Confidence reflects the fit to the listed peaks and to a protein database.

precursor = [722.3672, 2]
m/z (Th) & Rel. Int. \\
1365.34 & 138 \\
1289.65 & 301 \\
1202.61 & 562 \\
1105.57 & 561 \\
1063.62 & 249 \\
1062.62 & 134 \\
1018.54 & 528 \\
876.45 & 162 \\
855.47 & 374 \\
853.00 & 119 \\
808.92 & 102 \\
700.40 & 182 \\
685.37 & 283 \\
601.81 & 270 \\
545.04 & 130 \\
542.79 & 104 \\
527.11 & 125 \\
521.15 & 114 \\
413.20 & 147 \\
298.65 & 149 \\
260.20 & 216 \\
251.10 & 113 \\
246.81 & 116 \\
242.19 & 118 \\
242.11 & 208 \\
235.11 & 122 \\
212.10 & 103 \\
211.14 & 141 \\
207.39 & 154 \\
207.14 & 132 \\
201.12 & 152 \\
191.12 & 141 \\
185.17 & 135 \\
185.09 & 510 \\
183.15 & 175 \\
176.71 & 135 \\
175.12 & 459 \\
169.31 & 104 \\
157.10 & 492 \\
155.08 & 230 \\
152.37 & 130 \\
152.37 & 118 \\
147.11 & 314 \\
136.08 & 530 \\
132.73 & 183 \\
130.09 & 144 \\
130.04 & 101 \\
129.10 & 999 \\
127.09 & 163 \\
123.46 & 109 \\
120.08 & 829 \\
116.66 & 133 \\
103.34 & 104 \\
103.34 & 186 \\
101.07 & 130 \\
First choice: GPSPSYGLSLYFR, probability 99%
Formula: C68H98N16O19
Mass error: +0.3 ppm
Share of listed intensity explained: 51%
Cleavages seen: 7 of 12
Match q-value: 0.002
From protein: Uncharacterized protein (AWC38_SpisGene9480, A0A2B4S7H3)
Neutral mass: 1442.720 Da
Order not shown by the fragments: G1-P2, G7-L8, S9-F12
Peak annotations:
120.08	immonium F
127.09	a2
136.08	immonium Y
155.08	b2
157.10	internal PS-CO
175.12	y1
185.09	internal PS
201.12	internal LS
242.11	b3
251.10	internal SY
601.81	y10^2
685.37	y5
855.47	y7
1018.54	y8
1105.57	y9
1202.61	y10
1289.65	y11

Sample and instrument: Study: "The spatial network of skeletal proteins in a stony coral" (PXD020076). The sample derives from Stylophora pistillata. Sample conditions: material: skeleton (cleaned skeletal powder); treatment: BS3 cross-linking; extract: EDTA-soluble skeletal organic matrix. Digest: trypsin. The experiment used Q Exactive HF as its mass spectrometer.